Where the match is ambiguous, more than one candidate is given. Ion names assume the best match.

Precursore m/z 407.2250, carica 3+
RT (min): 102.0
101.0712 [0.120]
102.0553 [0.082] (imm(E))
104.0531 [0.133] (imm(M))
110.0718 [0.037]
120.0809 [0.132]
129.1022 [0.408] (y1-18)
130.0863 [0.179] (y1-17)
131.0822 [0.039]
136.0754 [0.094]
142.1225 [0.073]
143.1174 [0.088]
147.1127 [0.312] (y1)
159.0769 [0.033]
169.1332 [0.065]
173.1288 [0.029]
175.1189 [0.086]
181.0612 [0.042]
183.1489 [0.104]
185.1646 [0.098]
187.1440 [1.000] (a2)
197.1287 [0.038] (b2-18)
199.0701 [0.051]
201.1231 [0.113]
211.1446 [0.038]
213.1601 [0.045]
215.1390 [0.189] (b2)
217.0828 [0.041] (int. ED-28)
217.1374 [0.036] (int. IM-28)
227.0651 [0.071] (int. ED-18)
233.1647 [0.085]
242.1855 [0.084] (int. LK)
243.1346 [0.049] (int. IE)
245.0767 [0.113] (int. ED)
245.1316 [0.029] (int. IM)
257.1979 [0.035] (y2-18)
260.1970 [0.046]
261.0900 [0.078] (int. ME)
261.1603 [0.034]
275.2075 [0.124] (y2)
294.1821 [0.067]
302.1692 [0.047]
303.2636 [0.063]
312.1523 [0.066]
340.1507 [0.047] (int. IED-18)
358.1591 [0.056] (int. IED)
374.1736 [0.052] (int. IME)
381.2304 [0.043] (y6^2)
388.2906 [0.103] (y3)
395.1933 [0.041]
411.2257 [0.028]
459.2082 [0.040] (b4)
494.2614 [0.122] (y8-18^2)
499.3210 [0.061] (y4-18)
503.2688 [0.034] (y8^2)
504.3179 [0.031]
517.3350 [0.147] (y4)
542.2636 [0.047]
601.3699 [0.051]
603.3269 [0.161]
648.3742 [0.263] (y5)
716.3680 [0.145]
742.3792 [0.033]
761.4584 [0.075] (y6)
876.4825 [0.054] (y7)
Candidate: TIEDIMELKK (confident)
PTMs: none
Explained intensity: 65%
Cleavages seen: 8 of 9
Protein match: ELMO domain-containing protein 1 (ELMOD1, Q8N336)
Position in protein: 80-89

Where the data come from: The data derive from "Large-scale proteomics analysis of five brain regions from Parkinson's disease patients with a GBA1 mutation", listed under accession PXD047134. Sample origin: Homo sapiens. Conditions of this sample: material: brain tissue; clinical group: idiopathic Parkinson's disease. Protein digestion was performed with trypsin. Fragmentation: HCD; instrument: Q Exactive HF.